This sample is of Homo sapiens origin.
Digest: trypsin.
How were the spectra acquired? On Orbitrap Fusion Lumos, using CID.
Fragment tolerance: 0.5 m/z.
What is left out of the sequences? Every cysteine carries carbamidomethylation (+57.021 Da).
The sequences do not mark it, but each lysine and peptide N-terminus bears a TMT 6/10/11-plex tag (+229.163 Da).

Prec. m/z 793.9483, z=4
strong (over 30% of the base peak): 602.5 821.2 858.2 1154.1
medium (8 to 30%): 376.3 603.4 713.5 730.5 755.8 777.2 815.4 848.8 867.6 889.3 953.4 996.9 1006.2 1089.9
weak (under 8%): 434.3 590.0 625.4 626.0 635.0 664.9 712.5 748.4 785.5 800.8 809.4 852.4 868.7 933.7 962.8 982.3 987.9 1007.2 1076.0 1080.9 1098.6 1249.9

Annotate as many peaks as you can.
y1 = 376.3 | y3 = 602.5 | y4 = 730.5 | y5 = 867.6 | y5 2+ = 434.3 | y8 2+ = 635.0 | y10 2+ = 748.4 | y14 2+ = 962.8 | y20 3+ = 821.2 | b9 2+ = 590.0 | b10 = 1249.9 | b10 2+ = 625.4 | b12 2+ = 755.8 | b15 2+ = 889.3 | b16 2+ = 953.4 | b17 2+ = 996.9 | b19 2+ = 1154.1 | b21 3+ = 858.2 | y4-H2O = 712.5 | b4 or y4-NH3 = 713.5 | b20 3+ or y20-NH3 3+ = 815.4 | b18 2+ or y17 2+ = 1089.9 | y3 13C = 603.4 | y5 13C = 868.7

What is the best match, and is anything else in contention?
LTLRPPSLAAPYAPVQSWQHQPEK
Probability: 0.99

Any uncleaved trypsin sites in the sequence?
There are none.